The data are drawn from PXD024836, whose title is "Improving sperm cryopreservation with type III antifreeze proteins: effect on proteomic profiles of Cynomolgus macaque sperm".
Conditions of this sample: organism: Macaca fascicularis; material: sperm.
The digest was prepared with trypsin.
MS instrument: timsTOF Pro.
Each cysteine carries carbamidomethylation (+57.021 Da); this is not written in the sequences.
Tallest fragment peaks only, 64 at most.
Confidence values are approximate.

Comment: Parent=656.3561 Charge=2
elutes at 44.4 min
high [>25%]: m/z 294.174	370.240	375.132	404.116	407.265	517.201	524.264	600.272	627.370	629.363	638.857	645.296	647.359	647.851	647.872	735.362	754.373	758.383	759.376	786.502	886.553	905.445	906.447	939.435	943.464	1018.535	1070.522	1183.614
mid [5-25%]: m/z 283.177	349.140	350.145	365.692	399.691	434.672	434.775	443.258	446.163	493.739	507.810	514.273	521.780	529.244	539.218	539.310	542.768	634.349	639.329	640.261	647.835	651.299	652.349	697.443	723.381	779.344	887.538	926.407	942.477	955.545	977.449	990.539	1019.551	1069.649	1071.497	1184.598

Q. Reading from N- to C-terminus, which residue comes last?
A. Residue: lysine (K).

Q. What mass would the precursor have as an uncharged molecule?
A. 1310.698 Da. Working: subtract the proton mass 1.00728 from the m/z, then multiply by 2.

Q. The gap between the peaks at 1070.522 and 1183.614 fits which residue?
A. Gap 113.092: leucine or isoleucine (L/I), residue mass 113.084.

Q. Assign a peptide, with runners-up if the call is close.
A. KIQDCIFLFK
Reliability: high
Could also be: -

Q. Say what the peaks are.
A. 647.851: prec-NH3++, 1183.614: y9, 758.383: b6, 370.240: b3, 1070.522: y8, 905.445: b7, 645.296: b5, 647.359: prec-H2O++, 1018.535: b8, 407.265: y3, 990.539: a8, 942.477: y7

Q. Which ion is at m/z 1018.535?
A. It is b8 at m/z 1018.535: the first 8 residues (KIQDCIFL), charge 1+.